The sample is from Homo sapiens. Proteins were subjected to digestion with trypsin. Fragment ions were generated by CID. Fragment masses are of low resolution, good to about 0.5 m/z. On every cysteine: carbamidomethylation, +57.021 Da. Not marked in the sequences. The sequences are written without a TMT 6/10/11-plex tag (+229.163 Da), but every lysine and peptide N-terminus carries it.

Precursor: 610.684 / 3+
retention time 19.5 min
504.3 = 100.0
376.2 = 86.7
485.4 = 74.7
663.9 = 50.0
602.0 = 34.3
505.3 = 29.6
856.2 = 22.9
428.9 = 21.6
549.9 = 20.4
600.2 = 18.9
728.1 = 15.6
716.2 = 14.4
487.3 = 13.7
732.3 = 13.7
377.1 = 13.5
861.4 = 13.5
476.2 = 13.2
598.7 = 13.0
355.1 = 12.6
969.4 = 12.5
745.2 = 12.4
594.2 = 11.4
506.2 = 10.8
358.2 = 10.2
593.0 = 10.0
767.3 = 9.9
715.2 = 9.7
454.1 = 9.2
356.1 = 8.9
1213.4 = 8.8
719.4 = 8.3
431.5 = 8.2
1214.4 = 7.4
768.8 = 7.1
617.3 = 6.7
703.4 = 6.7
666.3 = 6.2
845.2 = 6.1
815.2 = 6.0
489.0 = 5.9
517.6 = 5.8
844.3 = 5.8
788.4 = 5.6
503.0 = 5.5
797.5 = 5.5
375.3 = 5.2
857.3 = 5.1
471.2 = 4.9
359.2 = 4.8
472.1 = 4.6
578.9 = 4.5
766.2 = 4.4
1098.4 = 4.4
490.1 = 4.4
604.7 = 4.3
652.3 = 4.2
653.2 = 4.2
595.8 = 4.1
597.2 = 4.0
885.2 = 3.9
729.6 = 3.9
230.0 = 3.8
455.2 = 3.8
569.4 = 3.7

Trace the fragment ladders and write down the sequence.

Precursor record: m/z 610.684 | charge 3+ | neutral mass 1829.030 Da.

y series, read from the C-terminus, starting from water plus a proton (19.018):
y1 376.2: +357.2 = K(+229.16)
y2 504.3: +128.1 = Q
y3 617.3: +113.0 = L/I
y4 732.3: +115.0 = D
y5 861.4: +129.1 = E
The gap from the last y ion to the whole peptide (MH+) is 968.6, which corresponds to a stretch that the mass alone does not identify

b series read N-terminus first; origin at a proton (1.007):
b 600.2: +599.2 = a stretch that the mass alone does not identify
b 856.2: +256.0 = perhaps Q + Q
b 969.4: +113.2 = L/I
b 1098.4: +129.0 = E
b 1213.4: +115.0 = D
Beyond the last b ion, up to the whole peptide (MH+, less water): 598.6 = a stretch that the mass alone does not identify

The steps fix <599.2><256.0>LEDLQK, where a mass stands for residues that they leave open. Any L could be I.

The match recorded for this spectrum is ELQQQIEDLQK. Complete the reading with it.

- [TMT6plex]-ELQ: calculated 599.348, observed 599.2
- QQ: calculated 256.117, observed 256.0
Total: 1829.030 Da calculated, 1829.030 Da from the precursor.

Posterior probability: 99%
Labelled peaks:
504.3 → y2
376.2 → y1
485.4 → b6²⁺
663.9 → b9²⁺
505.3 → y2 iso1
856.2 → b5
428.9 → b5²⁺
549.9 → b7²⁺
600.2 → b3
728.1 → b4 or b10²⁺
732.3 → y4
377.1 → y1 iso1
861.4 → y5
476.2 → b6-H2O²⁺
969.4 → b6
358.2 → y1-H2O
715.2 → y4-NH3
454.1 → b2-H2O
1213.4 → b8
431.5 → y5²⁺
1214.4 → b8 iso1
617.3 → y3
844.3 → y5-NH3
857.3 → b5 iso1
1098.4 → b7
604.7 → parent-H2O³⁺
455.2 → b2-H2O iso1